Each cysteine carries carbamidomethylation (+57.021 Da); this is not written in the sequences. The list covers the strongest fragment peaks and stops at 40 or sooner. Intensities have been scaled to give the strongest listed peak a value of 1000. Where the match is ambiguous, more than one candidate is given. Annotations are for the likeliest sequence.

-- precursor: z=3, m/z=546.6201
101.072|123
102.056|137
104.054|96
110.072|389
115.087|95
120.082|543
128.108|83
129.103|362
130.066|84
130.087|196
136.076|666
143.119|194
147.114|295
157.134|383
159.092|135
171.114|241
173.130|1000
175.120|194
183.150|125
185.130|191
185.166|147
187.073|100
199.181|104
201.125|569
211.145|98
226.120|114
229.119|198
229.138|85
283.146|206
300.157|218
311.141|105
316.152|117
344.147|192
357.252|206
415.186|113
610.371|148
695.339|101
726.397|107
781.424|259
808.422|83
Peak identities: {"147.114": "y1", "781.424": "y7", "201.125": "b2", "316.152": "b3", "129.103": "y1-H2O", "130.087": "y1-NH3", "173.130": "a2", "300.157": "internal IDA", "344.147": "internal DID", "415.186": "internal DIDA", "102.056": "imm E", "110.072": "imm H"}
Putative peptide: SIDIDALEPDAHLTK, probability 90%
Modifications: none
Formula: C71H116N18O26
Monoisotopic mass: 1636.8308 Da
Matched intensity: 44%
Protein match: Actin-related protein 2/3 complex subunit 5 (ARC15, Q59RN2)
Residues: 8-22
Neutral mass: 1636.838 Da
Order not fixed by the main ion series: S1-I2, I4-E8, P9-T14

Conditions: Derived from Candida albicans. Sample details: material: isolated mitochondria; extract: FASP trypsin digest. Protease for the digest: trypsin. Note that the data were acquired on LTQ Orbitrap Elite with HCD fragmentation.